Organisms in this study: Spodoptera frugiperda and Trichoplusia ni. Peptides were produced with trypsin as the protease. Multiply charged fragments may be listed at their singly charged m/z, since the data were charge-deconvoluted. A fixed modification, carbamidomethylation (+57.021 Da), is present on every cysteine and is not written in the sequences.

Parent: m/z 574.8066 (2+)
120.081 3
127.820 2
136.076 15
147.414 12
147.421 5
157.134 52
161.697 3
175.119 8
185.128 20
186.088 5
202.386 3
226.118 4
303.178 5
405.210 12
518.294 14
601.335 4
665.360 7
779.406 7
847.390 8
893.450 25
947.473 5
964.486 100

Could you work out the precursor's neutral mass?
The calculation (m/z − 1.00728) × 2 returns 1147.599 Da.

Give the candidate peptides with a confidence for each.
AIANNFITER, probability 99%

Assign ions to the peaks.
120.081: immonium F
157.134: a2
175.119: y1
185.128: b2
186.088: internal AN
405.210: y3
518.294: y4
665.360: y5
779.406: y6
893.450: y7
964.486: y8

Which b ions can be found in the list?
b2.

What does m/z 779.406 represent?
m/z 779.406 corresponds to y6, i.e. the last 6 residues (NFITER), charge 1+.